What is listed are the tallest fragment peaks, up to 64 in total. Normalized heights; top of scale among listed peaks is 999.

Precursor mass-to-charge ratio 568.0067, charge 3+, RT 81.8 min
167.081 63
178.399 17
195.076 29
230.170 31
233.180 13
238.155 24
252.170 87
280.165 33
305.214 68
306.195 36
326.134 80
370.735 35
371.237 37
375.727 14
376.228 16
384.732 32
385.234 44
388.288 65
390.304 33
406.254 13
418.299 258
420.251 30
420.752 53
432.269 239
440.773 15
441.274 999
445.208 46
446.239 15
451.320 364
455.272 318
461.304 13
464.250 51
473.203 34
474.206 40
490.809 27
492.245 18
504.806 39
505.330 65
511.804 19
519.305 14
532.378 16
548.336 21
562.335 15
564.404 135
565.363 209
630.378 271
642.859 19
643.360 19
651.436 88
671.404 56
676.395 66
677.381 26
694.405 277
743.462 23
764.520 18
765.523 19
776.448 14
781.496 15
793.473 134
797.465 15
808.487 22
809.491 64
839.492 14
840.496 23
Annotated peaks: 451.320 y1 +K[TMTpro] | 565.363 y2 +N | 694.405 y3 +E | 793.473 y4 +V | 642.859 y9++ | 418.299 b1 +[TMTpro]-L | 630.378 b3 +PD | 743.462 b4 +L | 548.336 y2-NH3 | 676.395 y3-H2O | 677.381 y3-NH3 | 776.448 y4-NH3 | 390.304 a1 | 562.335 precursor-NH3+++ | 280.165 int. LS[Dehydrated]P | 492.245 int. PDLS[Dehydrated]P | 305.214 whole tag | 643.360 y9++ iso1
Sequence: [TMTpro]-LPDLS[Dehydrated]PVENK[TMTpro]
Assignment confidence: 0.90
Alternative assignments: none in contention
Monoisotopic mass: 1700.9958 Da | Intensity explained: 37% | Bonds covered: 7 of 9 | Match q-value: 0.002 | From protein: Protein PRRC2C (PRRC2C, Q9Y520) | Position in protein: 2101-2110 | Organism: Homo sapiens | Neutral mass: 1700.998 Da | Stretches of unproven order: P2-D3, S5-P6

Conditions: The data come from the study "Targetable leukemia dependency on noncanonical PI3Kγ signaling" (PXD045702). Taxonomy: Homo sapiens. Sample details: extract: phosphopeptide enrichment (Fe-NTA). Protein cleavage by trypsin. For these measurements the instrument was Orbitrap Fusion Lumos and fragmentation was done by HCD.